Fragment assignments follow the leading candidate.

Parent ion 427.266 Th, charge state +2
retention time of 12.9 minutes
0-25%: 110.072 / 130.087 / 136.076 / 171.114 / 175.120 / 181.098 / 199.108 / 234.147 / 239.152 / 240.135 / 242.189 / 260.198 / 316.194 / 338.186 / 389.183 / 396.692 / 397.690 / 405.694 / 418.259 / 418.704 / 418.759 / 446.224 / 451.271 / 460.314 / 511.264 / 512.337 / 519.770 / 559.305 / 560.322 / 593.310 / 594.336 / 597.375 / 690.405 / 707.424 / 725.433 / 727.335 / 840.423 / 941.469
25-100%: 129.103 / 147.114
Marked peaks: 147.114 [y_1], 260.198 [y_2], 460.314 [y_4], 597.375 [y_5], 725.433 [y_6], 594.336 [b_5], 707.424 [b_6], 129.103 [y_1-H2O], 130.087 [y_1-NH3], 242.189 [y_2-H2O], 239.152 [b_2-H2O], 240.135 [b_2-NH3], 418.259 [precursor-H2O 2+], 418.759 [precursor-NH3 2+], 338.186 [int. HSL], 451.271 [int. HSLL], 110.072 [imm H]
Proposed sequence: KQHSLLK [high, 99%]
Modifications: none; Chemical formula: C38H68N12O10; Monoisotopic mass: 852.5181 Da; Bonds covered: 5 of 6; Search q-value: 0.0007; Protein: Small ribosomal subunit protein uS19 (RPS15, P62841); Residues: 52-58; Observed mass: 852.517 Da; Residues whose order the peaks leave open: S4-L5

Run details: The sample derives from Homo sapiens. The sample was digested using trypsin. Which instrument? Orbitrap Fusion Lumos.